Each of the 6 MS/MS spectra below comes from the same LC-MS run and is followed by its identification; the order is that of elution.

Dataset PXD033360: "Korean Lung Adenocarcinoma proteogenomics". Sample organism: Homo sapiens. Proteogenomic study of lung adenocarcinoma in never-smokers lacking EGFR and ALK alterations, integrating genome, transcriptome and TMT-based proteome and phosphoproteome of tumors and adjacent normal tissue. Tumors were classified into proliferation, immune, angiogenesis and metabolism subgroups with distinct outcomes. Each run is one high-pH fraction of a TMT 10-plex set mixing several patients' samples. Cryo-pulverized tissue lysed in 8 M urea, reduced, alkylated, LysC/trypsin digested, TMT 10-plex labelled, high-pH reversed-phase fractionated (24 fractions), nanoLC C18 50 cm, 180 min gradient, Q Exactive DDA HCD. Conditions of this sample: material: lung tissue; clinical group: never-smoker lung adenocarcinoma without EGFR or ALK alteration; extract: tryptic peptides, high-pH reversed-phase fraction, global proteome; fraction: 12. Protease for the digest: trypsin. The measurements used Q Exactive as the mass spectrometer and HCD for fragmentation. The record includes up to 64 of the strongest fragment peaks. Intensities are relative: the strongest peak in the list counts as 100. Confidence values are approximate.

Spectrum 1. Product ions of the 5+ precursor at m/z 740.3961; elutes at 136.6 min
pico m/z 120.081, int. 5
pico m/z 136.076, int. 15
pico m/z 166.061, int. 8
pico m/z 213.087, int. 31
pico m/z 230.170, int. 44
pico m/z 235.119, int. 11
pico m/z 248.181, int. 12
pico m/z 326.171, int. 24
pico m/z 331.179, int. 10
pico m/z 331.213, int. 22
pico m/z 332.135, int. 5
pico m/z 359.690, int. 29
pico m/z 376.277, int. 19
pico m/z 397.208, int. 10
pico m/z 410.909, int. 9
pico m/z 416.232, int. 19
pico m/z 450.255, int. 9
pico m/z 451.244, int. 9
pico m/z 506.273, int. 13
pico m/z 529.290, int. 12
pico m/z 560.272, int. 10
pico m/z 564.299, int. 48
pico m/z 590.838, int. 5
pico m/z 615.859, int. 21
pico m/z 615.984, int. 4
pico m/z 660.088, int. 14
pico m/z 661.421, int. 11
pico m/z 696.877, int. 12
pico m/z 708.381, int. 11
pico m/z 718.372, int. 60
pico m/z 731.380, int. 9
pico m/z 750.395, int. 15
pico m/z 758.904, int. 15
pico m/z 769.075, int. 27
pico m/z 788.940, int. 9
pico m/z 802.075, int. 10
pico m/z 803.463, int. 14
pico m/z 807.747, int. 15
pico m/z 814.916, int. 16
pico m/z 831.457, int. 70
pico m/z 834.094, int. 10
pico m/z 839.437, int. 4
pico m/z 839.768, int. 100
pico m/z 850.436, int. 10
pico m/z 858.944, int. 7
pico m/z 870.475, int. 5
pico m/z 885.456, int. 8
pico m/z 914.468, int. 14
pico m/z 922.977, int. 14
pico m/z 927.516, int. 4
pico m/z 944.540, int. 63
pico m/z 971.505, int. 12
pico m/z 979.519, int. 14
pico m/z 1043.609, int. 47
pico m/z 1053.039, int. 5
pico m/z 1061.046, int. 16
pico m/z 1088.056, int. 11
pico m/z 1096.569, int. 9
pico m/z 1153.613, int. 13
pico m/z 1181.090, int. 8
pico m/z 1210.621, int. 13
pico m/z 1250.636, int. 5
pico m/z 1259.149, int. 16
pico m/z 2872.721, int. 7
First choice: [TMT6plex]-GYNPGLLVHPDLAYLQAEGGGDRQLGDREK[TMT6plex] via the M+1 peak
Posterior probability: 99%
Modifications: a TMT 6/10/11-plex tag on the N-terminus and a TMT 6/10/11-plex tag on K30; Bonds covered: 18 of 29
Fragment assignments:
m/z 136.076: Y immonium
m/z 213.087: internal-PD
m/z 230.170: whole tag
m/z 235.119: internal-HP
m/z 326.171: internal-PDL
m/z 331.213: y3^2
m/z 376.277: y1
m/z 397.208: internal-PDLA
m/z 410.909: y8^3
m/z 450.255: b2
m/z 506.273: y12^3
m/z 560.272: internal-PDLAY
m/z 564.299: b3
m/z 590.838: b9^2
m/z 615.859: y8^2
m/z 661.421: y3
m/z 696.877: b11^2
m/z 718.372: b5
m/z 731.380: y18^3
m/z 750.395: y12-NH3^2
m/z 758.904: y12^2
m/z 769.075: y19^3
m/z 788.940: b13^2
m/z 803.463: a6
m/z 814.916: y13-NH3^2
m/z 831.457: b6
m/z 839.768: y21^3
m/z 850.436: y14-NH3^2
m/z 858.944: y14^2
m/z 870.475: b14^2
m/z 885.456: y22^3
m/z 914.468: y15-NH3^2
m/z 922.977: y15^2
m/z 927.516: b7-NH3
m/z 944.540: b7
m/z 979.519: y16^2
m/z 1043.609: b8
m/z 1061.046: y17^2
m/z 1088.056: y18-NH3^2
m/z 1096.569: y18^2
m/z 1210.621: y20^2
m/z 1250.636: y21-NH3^2
m/z 1259.149: y21^2

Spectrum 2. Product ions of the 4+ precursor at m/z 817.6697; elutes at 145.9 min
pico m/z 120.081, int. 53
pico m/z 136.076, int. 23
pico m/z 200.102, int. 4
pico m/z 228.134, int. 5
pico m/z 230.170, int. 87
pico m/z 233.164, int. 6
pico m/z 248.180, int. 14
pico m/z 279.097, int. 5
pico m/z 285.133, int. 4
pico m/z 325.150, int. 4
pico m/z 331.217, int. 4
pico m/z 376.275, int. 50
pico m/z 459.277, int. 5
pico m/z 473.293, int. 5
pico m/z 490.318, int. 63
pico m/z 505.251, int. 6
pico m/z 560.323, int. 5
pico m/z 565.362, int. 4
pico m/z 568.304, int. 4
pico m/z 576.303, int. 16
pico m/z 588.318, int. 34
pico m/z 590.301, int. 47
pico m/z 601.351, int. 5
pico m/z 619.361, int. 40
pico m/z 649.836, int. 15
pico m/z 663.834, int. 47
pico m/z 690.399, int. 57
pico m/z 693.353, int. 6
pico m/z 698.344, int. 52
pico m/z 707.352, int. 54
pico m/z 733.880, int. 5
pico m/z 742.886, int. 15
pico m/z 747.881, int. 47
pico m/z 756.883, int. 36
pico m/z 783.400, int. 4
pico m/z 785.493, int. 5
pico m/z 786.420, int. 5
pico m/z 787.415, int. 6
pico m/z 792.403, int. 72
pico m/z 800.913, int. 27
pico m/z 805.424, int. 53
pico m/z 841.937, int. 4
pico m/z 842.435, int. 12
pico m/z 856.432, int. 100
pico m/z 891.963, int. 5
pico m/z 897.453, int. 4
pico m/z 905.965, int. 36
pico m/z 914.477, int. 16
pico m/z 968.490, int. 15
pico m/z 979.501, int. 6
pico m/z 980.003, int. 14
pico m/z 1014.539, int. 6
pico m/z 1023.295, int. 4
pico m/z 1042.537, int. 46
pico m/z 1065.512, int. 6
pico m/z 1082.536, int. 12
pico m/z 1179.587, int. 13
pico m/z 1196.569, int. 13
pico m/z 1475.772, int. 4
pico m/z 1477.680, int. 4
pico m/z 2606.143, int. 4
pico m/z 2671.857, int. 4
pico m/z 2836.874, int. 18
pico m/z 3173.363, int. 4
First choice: [TMT6plex]-TQEPTQQHFSVAQVFLNNYDAENK[TMT6plex] via the M+1 peak
Posterior probability: 99%
Modifications: a TMT 6/10/11-plex tag on the N-terminus and a TMT 6/10/11-plex tag on K24; Bonds covered: 22 of 23
Fragment assignments:
m/z 120.081: F immonium
m/z 136.076: Y immonium
m/z 200.102: internal-AQ
m/z 228.134: internal-QV
m/z 230.170: whole tag
m/z 279.097: internal-YD
m/z 285.133: internal-HF
m/z 331.217: b1
m/z 376.275: y1
m/z 459.277: b2
m/z 473.293: y2-NH3
m/z 490.318: y2
m/z 560.323: a3
m/z 588.318: b3
m/z 590.301: b8^2
m/z 601.351: y3-H2O
m/z 619.361: y3
m/z 663.834: b9^2
m/z 690.399: y4
m/z 698.344: b10-H2O^2
m/z 707.352: b10^2
m/z 747.881: b11-H2O^2
m/z 756.883: b11^2
m/z 783.400: b12-H2O^2
m/z 786.420: b5
m/z 787.415: y5-H2O
m/z 792.403: b12^2
m/z 805.424: y5
m/z 842.435: y12^2
m/z 856.432: b13^2
m/z 897.453: b6-NH3
m/z 905.965: b14^2
m/z 914.477: b6
m/z 968.490: y6
m/z 979.501: b15^2
m/z 980.003: b15^2 M+1
m/z 1014.539: a7
m/z 1042.537: b7
m/z 1065.512: y7-NH3
m/z 1082.536: y7
m/z 1179.587: b8
m/z 1196.569: y8

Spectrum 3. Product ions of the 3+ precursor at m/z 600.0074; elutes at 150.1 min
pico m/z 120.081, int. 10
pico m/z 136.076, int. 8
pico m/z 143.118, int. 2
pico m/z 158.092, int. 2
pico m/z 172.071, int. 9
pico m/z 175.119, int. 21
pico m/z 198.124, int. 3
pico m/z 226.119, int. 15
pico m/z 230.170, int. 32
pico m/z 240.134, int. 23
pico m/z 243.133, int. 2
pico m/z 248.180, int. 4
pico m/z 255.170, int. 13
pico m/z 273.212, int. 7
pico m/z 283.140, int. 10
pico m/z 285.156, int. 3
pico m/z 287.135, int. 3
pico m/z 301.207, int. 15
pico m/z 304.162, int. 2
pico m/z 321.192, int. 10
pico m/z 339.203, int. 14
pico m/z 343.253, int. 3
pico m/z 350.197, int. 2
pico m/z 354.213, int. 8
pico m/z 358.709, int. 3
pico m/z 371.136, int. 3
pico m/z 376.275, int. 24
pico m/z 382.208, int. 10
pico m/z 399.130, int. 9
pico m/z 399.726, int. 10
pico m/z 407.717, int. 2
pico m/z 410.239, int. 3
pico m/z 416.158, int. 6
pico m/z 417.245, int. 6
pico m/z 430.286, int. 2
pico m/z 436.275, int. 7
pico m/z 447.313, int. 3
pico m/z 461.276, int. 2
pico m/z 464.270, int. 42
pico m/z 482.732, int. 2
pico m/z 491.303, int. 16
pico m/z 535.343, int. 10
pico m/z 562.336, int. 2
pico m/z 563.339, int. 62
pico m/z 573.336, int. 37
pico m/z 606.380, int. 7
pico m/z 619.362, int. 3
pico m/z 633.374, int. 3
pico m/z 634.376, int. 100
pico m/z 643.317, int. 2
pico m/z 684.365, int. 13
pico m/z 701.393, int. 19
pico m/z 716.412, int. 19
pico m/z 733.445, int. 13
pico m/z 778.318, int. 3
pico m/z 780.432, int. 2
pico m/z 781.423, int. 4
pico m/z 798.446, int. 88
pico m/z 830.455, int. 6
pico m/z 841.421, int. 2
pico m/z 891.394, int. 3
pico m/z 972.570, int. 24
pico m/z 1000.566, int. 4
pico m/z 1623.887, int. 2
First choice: [TMT6plex]-AYVAVD[Dehydrated]GIPQGVLER
Posterior probability: 90%
Modifications: a TMT 6/10/11-plex tag on the N-terminus and dehydration on D6; Bonds covered: 12 of 14
Fragment assignments:
m/z 136.076: Y immonium
m/z 158.092: y1-NH3
m/z 175.119: y1
m/z 198.124: internal-PQ-CO
m/z 226.119: internal-PQ
m/z 230.170: whole tag
m/z 243.133: internal-LE
m/z 273.212: a1
m/z 283.140: internal-PQG
m/z 285.156: internal-QGV
m/z 287.135: y2-NH3
m/z 301.207: b1
m/z 304.162: y2
m/z 339.203: internal-IPQ
m/z 382.208: internal-PQGV
m/z 399.726: y7^2
m/z 417.245: y3
m/z 436.275: a2
m/z 464.270: b2
m/z 535.343: a3
m/z 563.339: b3
m/z 573.336: y5
m/z 606.380: a4
m/z 634.376: b4
m/z 684.365: y6-NH3
m/z 701.393: y6
m/z 733.445: b5
m/z 780.432: y7-H2O
m/z 781.423: y7-NH3
m/z 798.446: y7
m/z 830.455: b6
m/z 972.570: a8
m/z 1000.566: b8
m/z 1623.887: b14

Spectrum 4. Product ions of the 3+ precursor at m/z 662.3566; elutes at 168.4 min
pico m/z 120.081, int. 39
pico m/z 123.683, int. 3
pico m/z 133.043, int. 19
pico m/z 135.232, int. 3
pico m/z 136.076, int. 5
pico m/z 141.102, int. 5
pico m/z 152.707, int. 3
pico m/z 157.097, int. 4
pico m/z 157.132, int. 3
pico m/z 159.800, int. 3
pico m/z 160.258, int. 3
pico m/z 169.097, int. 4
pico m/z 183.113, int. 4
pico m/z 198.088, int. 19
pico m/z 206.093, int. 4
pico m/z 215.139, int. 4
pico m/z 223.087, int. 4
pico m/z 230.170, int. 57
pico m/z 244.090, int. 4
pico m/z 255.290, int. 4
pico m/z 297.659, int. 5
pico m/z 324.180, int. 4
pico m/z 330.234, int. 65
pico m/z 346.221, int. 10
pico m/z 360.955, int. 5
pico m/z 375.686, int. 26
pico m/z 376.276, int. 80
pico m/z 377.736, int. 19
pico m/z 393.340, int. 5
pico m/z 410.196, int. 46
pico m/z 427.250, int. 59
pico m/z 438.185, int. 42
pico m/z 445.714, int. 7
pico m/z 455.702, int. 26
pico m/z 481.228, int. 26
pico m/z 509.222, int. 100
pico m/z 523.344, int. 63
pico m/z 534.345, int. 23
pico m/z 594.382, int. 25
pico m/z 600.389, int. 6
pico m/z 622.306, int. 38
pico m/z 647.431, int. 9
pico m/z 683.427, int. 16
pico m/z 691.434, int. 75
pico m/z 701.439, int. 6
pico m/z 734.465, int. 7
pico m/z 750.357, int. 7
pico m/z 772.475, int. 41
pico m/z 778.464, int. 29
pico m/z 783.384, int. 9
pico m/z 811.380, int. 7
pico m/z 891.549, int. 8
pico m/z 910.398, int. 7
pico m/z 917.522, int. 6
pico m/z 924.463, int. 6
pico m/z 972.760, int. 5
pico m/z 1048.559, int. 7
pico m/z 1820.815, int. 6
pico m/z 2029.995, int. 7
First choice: [TMT6plex]-GC[Trioxidation]ALQC[Carbamidomethyl]AILSPAFK[TMT6plex]
Posterior probability: 90%
Modifications: a TMT 6/10/11-plex tag on the N-terminus, trioxidation on C2, carbamidomethylation on C6 and a TMT 6/10/11-plex tag on K14; Bonds covered: 10 of 13
Fragment assignments:
m/z 120.081: F immonium
m/z 133.043: C(cam) immonium
m/z 141.102: internal-PA-CO
m/z 169.097: internal-PA
m/z 230.170: whole tag
m/z 346.221: y4^2
m/z 376.276: y1
m/z 438.185: b2
m/z 481.228: a3
m/z 509.222: b3
m/z 523.344: y2
m/z 594.382: y3
m/z 622.306: b4
m/z 691.434: y4
m/z 778.464: y5
m/z 891.549: y6
m/z 910.398: b6

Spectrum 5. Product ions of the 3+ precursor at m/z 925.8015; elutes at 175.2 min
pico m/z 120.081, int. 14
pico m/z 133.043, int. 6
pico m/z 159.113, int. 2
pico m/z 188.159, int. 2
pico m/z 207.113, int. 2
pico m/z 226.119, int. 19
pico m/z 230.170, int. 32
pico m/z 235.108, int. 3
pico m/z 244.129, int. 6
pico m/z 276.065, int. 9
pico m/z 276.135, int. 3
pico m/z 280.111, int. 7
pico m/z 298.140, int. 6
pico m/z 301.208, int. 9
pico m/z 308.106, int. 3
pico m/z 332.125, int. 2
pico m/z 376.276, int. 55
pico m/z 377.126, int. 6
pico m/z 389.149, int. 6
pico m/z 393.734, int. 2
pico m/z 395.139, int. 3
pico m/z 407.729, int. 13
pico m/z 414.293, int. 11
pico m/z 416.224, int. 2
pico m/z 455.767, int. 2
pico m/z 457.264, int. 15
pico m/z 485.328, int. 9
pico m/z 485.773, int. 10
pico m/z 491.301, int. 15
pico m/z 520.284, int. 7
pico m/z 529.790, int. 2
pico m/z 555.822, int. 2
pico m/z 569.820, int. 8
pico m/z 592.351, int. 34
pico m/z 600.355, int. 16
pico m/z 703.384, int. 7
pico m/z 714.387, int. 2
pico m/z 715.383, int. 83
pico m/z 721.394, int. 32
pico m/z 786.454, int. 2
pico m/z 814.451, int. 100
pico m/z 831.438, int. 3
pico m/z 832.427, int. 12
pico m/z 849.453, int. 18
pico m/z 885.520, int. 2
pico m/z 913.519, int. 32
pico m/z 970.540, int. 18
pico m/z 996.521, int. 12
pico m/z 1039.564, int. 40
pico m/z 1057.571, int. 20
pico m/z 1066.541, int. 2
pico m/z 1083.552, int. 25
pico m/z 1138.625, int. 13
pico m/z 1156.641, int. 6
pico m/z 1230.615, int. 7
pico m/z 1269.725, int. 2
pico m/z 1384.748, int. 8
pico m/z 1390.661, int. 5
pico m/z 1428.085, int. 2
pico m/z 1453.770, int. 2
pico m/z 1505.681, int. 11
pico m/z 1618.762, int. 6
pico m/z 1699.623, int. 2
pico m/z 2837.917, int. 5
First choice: [TMT6plex]-ALADDVVGSVLDC[Carbamidomethyl]FSFQETDK[TMT6plex] via the M+1 peak
Posterior probability: 99%
Modifications: a TMT 6/10/11-plex tag on the N-terminus, carbamidomethylation on C13 and a TMT 6/10/11-plex tag on K21; Bonds covered: 20 of 20
Fragment assignments:
m/z 120.081: F immonium
m/z 133.043: C(cam) immonium
m/z 207.113: internal-FS-CO
m/z 226.119: internal-VGS-H2O
m/z 230.170: whole tag
m/z 235.108: internal-FS
m/z 244.129: internal-VGS
m/z 276.065: internal-DC[Carbamidomethyl]
m/z 276.135: internal-FQ
m/z 280.111: internal-C[Carbamidomethyl]F-CO
m/z 301.208: b1
m/z 308.106: internal-C[Carbamidomethyl]F
m/z 376.276: y1
m/z 377.126: internal-C[Carbamidomethyl]FS-H2O
m/z 389.149: internal-LDC[Carbamidomethyl]
m/z 395.139: internal-C[Carbamidomethyl]FS
m/z 414.293: b2
m/z 416.224: y5-H2O^2
m/z 485.328: b3
m/z 491.301: y2
m/z 592.351: y3
m/z 600.355: b4
m/z 703.384: y4-H2O
m/z 715.383: b5
m/z 721.394: y4
m/z 786.454: a6
m/z 814.451: b6
m/z 831.438: y5-H2O
m/z 832.427: y5-NH3
m/z 849.453: y5
m/z 885.520: a7
m/z 913.519: b7
m/z 970.540: b8
m/z 996.521: y6
m/z 1039.564: b9-H2O
m/z 1057.571: b9
m/z 1083.552: y7
m/z 1138.625: b10-H2O
m/z 1156.641: b10
m/z 1230.615: y8
m/z 1269.725: b11
m/z 1384.748: b12
m/z 1390.661: y9
m/z 1505.681: y10
m/z 1618.762: y11

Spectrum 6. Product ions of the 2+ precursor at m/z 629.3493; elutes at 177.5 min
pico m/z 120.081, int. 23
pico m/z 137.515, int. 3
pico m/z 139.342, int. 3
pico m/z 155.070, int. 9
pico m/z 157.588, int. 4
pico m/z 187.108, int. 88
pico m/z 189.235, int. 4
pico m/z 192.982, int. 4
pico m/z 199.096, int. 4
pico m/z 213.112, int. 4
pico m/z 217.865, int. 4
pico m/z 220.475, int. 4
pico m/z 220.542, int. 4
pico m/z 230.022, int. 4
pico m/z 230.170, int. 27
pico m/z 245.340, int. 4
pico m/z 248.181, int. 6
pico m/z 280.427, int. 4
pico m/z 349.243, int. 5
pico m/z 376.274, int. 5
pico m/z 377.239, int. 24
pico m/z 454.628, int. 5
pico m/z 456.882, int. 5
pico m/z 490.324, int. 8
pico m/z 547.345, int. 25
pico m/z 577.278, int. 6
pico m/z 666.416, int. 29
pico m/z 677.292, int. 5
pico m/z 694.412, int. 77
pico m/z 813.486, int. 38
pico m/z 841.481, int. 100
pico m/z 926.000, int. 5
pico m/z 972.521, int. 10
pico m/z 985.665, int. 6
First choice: [TMT6plex]-FLGFFMVPA
Posterior probability: 99%
Modifications: a TMT 6/10/11-plex tag on the N-terminus; Bonds covered: 7 of 8; Termini: one end was not made by the enzyme
Fragment assignments:
m/z 120.081: F immonium
m/z 187.108: y2
m/z 230.170: whole tag
m/z 349.243: a1
m/z 377.239: b1
m/z 490.324: b2
m/z 547.345: b3
m/z 666.416: a4
m/z 694.412: b4
m/z 813.486: a5
m/z 841.481: b5
m/z 972.521: b6